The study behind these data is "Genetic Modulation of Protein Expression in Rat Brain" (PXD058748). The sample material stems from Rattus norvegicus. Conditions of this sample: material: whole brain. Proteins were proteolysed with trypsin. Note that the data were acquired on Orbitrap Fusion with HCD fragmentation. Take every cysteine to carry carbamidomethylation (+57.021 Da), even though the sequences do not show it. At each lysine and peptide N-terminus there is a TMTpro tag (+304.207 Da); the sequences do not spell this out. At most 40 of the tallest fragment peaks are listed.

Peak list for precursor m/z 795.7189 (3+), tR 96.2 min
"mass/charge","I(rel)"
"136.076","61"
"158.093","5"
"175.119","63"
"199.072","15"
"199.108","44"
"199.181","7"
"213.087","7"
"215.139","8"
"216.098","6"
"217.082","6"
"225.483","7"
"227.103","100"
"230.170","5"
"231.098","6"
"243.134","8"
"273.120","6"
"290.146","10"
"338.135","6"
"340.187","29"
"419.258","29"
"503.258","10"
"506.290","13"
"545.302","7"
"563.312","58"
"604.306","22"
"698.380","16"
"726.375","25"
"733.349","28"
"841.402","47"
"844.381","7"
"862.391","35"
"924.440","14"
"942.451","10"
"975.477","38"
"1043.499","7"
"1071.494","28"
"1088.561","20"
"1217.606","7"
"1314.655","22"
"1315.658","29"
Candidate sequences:
- NSGYDTEPEIIEETNVDR 99%
PTMs: only the fixed ones | Elemental formula: C94[13C]7H158N24[15N]2O40 | Monoisotopic mass: 2384.1304 Da | Precursor error: +1.9 ppm | Matched intensity: 97% | Cleavages seen: 16 of 17
Marked peaks: [(136.076, "immonium Y"), (158.093, "y1-NH3"), (175.119, "y1"), (199.072, "internal DT-H2O"), (199.108, "internal EP-CO"), (213.087, "internal TE-H2O"), (215.139, "internal EI-CO"), (216.098, "internal TN"), (217.082, "internal DT"), (227.103, "internal EP"), (231.098, "internal TE"), (243.134, "internal EI"), (273.120, "y2-NH3"), (290.146, "y2"), (340.187, "internal PEI"), (419.258, "b1"), (503.258, "y4"), (506.290, "b2"), (545.302, "b3-H2O"), (563.312, "b3"), (604.306, "y5"), (698.380, "a4"), (726.375, "b4"), (733.349, "y6"), (841.402, "b5"), (844.381, "y7-H2O"), (862.391, "y7"), (924.440, "b6-H2O"), (942.451, "b6"), (975.477, "y8"), (1043.499, "a7"), (1071.494, "b7"), (1088.561, "y9"), (1217.606, "y10"), (1314.655, "y11"), (1315.658, "y11 M+1")]